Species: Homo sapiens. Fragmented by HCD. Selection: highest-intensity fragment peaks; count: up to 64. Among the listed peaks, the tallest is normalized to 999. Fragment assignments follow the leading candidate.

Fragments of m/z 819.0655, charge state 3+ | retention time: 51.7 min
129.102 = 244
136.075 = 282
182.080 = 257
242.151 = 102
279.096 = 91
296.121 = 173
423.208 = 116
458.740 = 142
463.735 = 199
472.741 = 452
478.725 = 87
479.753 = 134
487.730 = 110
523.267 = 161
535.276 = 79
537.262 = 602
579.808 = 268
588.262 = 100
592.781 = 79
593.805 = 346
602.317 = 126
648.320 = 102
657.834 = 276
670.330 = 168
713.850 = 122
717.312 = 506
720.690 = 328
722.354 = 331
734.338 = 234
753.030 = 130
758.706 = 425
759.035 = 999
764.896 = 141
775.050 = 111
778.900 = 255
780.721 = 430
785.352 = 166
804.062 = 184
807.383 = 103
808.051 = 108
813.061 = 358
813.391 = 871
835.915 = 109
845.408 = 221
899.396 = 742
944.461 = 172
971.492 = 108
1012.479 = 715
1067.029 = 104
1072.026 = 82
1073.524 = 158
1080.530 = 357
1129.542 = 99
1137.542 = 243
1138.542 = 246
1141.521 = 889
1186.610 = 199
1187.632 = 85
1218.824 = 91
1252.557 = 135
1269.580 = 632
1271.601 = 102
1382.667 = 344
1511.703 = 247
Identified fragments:
* 182.080 = y1 +Y
* 296.121 = y2 +N
* 670.330 = y5 +RFA
* 785.352 = y6 +D
* 899.396 = y7 +N
* 1012.479 = y8 +L
* 1141.521 = y9 +E
* 1269.580 = y10 +Q
* 1382.667 = y11 +L
* 1511.703 = y12 +E
* 717.312 = b6
* 845.408 = b7 +K
* 423.208 = b7^2+
* 472.741 = b8^2+ +V
* 1073.524 = b9 +E
* 537.262 = b9^2+
* 1186.610 = b10 +L
* 593.805 = b10^2+
* 657.834 = b11^2+ +Q
* 722.354 = b12^2+ +E
* 778.900 = b13^2+ +L
* 835.915 = b14^2+ +N
* 971.492 = b16^2+ +DR
* 1080.530 = b18^2+ +FA
* 1137.542 = b19^2+ +N
* 279.096 = y2-NH3
* 1252.557 = y10-NH3
* 463.735 = b8-H2O^2+
* 713.850 = b12-NH3^2+
* 1072.026 = b18-NH3^2+
* 813.061 = p-H2O^3+
* 813.391 = p-NH3^3+
* 242.151 = int. LQ
* 136.075 = Y immonium
Top candidate: NTRTN[+0.9840]EKVELQELNDRFANY
Est. probability: 85%
Competing matches: N[+0.9840]TRTNEKVELQELNDRFANY (prob. 10%)
Mods: deamidation on N5 | Calculated monoisotopic mass: 2454.1775 Da | Precursor mass error: -1.2 ppm | Protein: Vimentin (VIM, P08670) | Protein's organism: Homo sapiens | Order not shown by the fragments: N1-E6, F17-A18